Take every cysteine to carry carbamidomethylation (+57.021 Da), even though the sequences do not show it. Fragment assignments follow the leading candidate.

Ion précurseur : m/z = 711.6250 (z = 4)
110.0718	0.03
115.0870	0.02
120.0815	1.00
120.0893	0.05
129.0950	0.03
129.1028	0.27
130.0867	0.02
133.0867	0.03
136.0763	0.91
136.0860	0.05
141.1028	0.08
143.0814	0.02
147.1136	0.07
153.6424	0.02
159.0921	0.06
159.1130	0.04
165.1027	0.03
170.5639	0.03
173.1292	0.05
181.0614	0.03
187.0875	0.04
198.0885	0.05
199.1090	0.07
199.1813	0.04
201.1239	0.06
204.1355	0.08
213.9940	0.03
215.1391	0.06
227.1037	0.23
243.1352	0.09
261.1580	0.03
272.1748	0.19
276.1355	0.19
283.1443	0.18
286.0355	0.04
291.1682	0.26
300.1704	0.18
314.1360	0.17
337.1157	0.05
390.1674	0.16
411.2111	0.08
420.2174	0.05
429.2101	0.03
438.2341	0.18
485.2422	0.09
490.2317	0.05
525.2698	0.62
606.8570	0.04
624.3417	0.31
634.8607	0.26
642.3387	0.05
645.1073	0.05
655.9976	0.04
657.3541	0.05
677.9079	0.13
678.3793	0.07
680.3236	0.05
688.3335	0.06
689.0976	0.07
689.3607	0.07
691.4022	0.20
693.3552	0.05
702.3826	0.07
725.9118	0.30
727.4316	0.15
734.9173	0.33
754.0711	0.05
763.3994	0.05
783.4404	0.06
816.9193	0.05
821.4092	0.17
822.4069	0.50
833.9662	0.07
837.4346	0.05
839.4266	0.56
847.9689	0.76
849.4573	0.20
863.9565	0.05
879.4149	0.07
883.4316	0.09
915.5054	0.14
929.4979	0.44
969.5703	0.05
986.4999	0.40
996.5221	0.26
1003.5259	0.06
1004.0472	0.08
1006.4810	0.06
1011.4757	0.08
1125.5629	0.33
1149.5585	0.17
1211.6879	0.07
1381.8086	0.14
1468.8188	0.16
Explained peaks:
- y1, 147.1136
- y2, 204.1355
- y3, 291.1682
- y4, 438.2341
- y5, 525.2698
- y6, 624.3417
- y8, 839.4266
- y8^2+, 420.2174
- y9, 986.4999
- y10, 1149.5585
- y12^2+, 688.3335
- b6, 727.4316
- b8, 969.5703
- b10, 1211.6879
- b11^2+, 634.8607
- b12, 1381.8086
- b12^2+, 691.4022
- b13, 1468.8188
- b13^2+, 734.9173
- b14^2+, 783.4404
- b15^2+, 847.9689
- b16^2+, 929.4979
- y1-18, 129.1028
- y1-17, 130.0867
- y7-18, 693.3552
- y8-18, 821.4092
- y8-17, 822.4069
- y8-18^2+, 411.2111
- y9-17^2+, 485.2422
- b13-18^2+, 725.9118
- internal-IS-28, 173.1292
- internal-PE-28, 199.1090
- internal-IS, 201.1239
- internal-LE-28, 215.1391
- internal-PE, 227.1037
- internal-LE, 243.1352
- internal-FQ, 276.1355
- internal-SPE, 314.1360
- internal-PEY, 390.1674
- immonium F, 120.0815
- immonium Y, 136.0763
Peptide: KLEDKILELEGISPEYFQSVSFSGK
Estimated confidence: very high
Mods: none
Molecular formula: C130H203N29O42
Calculated mass: 2842.4640 Da
Share of listed intensity explained: 72%
Backbone bonds with an ion: 16 of 24
Observed mass: 2842.471 Da
Residues the ladder does not order: K1-I6, L7-E8, L9-E10, Q18-S19

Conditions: Sample: Homo sapiens. Enzyme: trypsin. How were the ions fragmented? By HCD.